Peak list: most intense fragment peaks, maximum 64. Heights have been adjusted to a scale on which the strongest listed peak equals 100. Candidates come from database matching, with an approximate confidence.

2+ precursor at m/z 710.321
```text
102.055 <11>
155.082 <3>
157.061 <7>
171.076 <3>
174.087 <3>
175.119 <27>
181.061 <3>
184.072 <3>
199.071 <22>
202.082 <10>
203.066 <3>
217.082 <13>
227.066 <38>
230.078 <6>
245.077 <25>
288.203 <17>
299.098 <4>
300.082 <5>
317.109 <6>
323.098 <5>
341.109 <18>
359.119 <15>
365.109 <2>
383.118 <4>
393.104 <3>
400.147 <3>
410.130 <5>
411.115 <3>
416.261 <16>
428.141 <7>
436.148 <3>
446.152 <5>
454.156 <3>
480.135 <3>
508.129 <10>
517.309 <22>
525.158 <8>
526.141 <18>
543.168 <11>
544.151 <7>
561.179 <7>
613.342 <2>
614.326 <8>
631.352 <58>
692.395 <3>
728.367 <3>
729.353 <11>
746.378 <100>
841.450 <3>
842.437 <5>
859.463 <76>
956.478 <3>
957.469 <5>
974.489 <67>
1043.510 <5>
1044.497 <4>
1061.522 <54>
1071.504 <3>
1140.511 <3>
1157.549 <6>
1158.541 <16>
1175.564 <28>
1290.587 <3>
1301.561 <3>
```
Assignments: 175.119 (y1 +R), 288.203 (y2 +I), 416.261 (y3 +Q), 517.309 (y4 +T), 631.352 (y5 +N), 746.378 (y6 +D), 859.463 (y7 +L), 974.489 (y8 +D), 1061.522 (y9 +S), 1175.564 (y10 +N), 1290.587 (y11 +D), 245.077 (b2 +(+42.01)-SD), 359.119 (b3 +N), 446.152 (b4 +S), 561.179 (b5 +D), 613.342 (y5-H2O), 614.326 (y5-NH3), 728.367 (y6-H2O), 729.353 (y6-NH3), 841.450 (y7-H2O), 842.437 (y7-NH3), 956.478 (y8-H2O), 957.469 (y8-NH3), 1043.510 (y9-H2O), 1044.497 (y9-NH3), 1157.549 (y10-H2O), 1158.541 (y10-NH3), 227.066 (b2-H2O), 341.109 (b3-H2O), 428.141 (b4-H2O), 543.168 (b5-H2O), 544.151 (b5-NH3), 102.055 (a1), 217.082 (a2), 174.087 (int NS-CO), 184.072 (int NS-H2O), 202.082 (int NS), 203.066 (int SD), 230.078 (int DN), 299.098 (int DNS-H2O), 317.109 (int DNS)
Putative peptide: (+42.01)-SDNSDLDNTQIR - good
Explained intensity: 86%
Cleavages seen: 11 of 11
Source protein: Putative Surface associated S-layer protein (NCAV_0187, A0A2K5AP30)
Position in protein: 675-686
Organism: Candidatus Nitrosocaldus
Order not shown by the fragments: none

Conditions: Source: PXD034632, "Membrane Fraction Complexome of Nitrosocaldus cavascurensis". Source organism: Candidatus Nitrosocaldus cavascurensis. Proteolysis: trypsin. MS/MS acquired on Q Exactive HF. Charge deconvolution was applied to those fragments whose charge was readable.